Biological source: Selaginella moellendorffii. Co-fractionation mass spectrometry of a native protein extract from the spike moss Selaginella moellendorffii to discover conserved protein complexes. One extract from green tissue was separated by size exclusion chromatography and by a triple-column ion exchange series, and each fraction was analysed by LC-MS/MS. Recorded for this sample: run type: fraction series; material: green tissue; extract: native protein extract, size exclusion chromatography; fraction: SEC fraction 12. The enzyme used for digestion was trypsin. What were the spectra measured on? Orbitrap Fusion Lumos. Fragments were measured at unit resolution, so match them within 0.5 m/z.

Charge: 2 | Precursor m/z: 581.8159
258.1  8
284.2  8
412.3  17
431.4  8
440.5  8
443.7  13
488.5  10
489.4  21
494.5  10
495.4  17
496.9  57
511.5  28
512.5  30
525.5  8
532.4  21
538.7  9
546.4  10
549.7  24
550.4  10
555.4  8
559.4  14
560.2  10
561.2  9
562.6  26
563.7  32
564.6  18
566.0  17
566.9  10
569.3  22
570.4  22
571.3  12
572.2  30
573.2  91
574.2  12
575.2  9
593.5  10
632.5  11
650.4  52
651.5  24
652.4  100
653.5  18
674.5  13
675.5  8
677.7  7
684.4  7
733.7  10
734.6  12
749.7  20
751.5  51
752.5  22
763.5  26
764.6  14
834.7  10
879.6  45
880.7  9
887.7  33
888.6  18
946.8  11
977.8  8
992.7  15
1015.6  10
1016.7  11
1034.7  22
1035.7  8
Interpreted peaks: 489.4 is y4; 652.4 is y5 +Y; 751.5 is y6 +V; 879.6 is y7 +Q; 440.5 is y7²⁺; 992.7 is y8 +L; 496.9 is y8²⁺; 532.4 is y9²⁺ +A; 284.2 is b3 +VAL; 412.3 is b4 +Q; 511.5 is b5 +V; 674.5 is b6 +Y; 494.5 is b5-NH3; 573.2 is prec-H2O²⁺; 653.5 is y5+i; 752.5 is y6+i; 880.7 is y7+i
Best hit: VALQVYNEAR
Estimated confidence: very strong
Modifications: none
Precursor mass error: +2.6 ppm
Order not shown by the fragments: N7-R10